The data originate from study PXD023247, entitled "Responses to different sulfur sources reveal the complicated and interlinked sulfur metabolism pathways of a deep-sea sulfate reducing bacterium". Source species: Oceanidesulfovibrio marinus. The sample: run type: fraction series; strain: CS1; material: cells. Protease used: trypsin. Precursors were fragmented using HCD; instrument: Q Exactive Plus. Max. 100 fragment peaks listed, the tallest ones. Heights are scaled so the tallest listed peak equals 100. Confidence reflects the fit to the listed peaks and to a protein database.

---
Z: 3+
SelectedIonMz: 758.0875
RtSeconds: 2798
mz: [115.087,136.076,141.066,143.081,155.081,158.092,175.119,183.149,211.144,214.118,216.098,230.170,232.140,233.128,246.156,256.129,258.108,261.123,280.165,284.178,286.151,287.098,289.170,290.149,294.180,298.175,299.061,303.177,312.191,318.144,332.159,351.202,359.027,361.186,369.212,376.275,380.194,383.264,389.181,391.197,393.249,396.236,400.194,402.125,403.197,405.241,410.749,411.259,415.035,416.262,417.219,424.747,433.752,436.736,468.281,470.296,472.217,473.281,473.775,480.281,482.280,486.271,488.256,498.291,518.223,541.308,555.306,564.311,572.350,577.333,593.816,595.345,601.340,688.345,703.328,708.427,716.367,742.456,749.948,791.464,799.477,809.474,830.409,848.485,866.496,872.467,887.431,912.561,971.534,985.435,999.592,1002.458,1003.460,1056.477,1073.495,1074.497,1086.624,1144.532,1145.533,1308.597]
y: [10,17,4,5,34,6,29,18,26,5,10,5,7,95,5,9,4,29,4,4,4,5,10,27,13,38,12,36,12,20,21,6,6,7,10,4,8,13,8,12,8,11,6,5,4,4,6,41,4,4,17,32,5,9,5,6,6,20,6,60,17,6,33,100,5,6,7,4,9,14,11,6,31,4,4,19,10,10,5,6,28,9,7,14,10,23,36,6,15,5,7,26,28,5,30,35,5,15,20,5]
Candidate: [TMT6plex]-EQGSGAIVNTSSLGGLVGIAGR 0.90
PTMs: a TMT 6/10/11-plex tag on the N-terminus | Mass error: +0.9 ppm | Matched intensity: 15% | Bond coverage: 14 of 21 | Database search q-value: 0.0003
Labelled peaks: 158.092 y1-17; 175.119 y1; 230.170 cleaved tag; 232.140 y2; 286.151 y3-17; 303.177 y3; 416.262 y4; 473.281 y5; 572.350 y6; 688.345 b5; 742.456 y8; 799.477 y9; 872.467 b7; 912.561 y10; 971.534 b8; 999.592 y11; 1086.624 y12